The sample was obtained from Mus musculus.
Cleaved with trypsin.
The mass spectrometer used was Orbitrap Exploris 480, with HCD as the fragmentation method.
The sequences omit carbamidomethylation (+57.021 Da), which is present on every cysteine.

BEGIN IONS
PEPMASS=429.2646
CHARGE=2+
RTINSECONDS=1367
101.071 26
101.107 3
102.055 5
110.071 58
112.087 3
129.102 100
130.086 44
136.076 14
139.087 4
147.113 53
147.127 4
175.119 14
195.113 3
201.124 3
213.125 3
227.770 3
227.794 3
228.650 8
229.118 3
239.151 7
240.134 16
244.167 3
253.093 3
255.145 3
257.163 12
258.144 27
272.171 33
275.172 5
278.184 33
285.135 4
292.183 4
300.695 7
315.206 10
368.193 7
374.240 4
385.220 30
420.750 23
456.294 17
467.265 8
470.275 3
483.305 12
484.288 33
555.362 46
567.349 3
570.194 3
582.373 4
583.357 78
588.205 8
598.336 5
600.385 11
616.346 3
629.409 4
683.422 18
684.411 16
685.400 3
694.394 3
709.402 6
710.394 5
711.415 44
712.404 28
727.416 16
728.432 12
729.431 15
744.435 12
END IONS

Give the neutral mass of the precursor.
It is 856.515 Da, since (m/z − 1.00728) × 2 gives that value.

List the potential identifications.
LDRVVQK (0.99)

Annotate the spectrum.
Imm-Q (101.071) | Imm-K (101.107) | Imm-R-NH3 (112.087) | y1-H2O (129.102) | y1-NH3 (130.086) | y1 (147.113) | a2 (201.124) | b2 (229.118) | y2-H2O (257.163) | y2-NH3 (258.144) | y2 (275.172) | b5++ (292.183) | y5++ (315.206) | b3-NH3 (368.193) | y3 (374.240) | b3 (385.220) | precursor-NH3++ (420.750) | a4 (456.294) | b4-NH3 (467.265) | int. DRVV (470.275) | int. RVVQ (483.305) | b4 (484.288) | a5 (555.362) | b5 (583.357) | y5 (629.409) | a6 (683.422) | b6-NH3 (694.394) | b6 (711.415) | y6-NH3 (727.416) | y6 (744.435)

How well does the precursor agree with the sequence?
The calculated value is m/z 429.2638, and the resulting error is +1.9 ppm.

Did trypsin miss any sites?
Missed cleavages: 1; C-terminal to R3.